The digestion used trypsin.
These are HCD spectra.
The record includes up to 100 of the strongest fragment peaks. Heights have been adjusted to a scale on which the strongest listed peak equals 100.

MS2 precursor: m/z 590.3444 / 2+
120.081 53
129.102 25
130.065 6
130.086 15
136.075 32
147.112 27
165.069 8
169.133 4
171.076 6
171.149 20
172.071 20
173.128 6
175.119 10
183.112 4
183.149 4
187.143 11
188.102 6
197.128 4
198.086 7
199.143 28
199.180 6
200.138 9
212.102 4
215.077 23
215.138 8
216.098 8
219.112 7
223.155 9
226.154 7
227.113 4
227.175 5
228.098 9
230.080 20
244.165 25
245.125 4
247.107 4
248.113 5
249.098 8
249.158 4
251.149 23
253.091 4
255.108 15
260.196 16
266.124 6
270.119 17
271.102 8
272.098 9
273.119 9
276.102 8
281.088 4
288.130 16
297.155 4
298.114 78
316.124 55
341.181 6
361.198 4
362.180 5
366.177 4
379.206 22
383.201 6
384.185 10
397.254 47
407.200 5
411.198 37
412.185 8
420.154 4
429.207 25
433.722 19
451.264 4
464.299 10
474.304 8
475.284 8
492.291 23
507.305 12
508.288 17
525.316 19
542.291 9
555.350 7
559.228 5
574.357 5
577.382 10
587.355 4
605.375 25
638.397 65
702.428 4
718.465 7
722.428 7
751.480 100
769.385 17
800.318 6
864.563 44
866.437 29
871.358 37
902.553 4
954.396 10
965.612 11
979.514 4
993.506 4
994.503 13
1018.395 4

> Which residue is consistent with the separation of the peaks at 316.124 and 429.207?
The spacing comes out at 113.083. That corresponds to leucine or isoleucine (L/I), residue mass 113.084.

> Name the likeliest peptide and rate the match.
[+43.0058]-GNTLLLQHLK 99%

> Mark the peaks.
129.102,y1-18
130.086,y1-17
147.112,y1
187.143,internal TL-28
188.102,internal NT-28
197.128,internal TL-18
198.086,internal NT-18
199.180,internal LL-28
215.077,b2
215.138,internal TL
216.098,internal NT
223.155,internal HL-28
227.175,internal LL
251.149,internal HL
260.196,y2
266.124,internal QH
288.130,a3
298.114,b3-18
316.124,b3
379.206,internal LQH
397.254,y3
411.198,b4-18
412.185,b4-17
429.207,b4
474.304,y8-18(2+)
492.291,internal LLQH
507.305,y4-18
508.288,y4-17
525.316,y4
542.291,b5
638.397,y5
751.480,y6
864.563,y7
965.612,y8

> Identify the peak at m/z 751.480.
The peak at m/z 751.480 is the ion y6, which here means the last 6 residues (LLQHLK), charge 1+.

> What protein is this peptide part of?
Ubiquitin-conjugating enzyme E2 Q1 (UBE2Q1, Q7Z7E8), residues 141 to 150.

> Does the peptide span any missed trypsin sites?
No site was missed.

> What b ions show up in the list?
b2, b3, b4 and b5.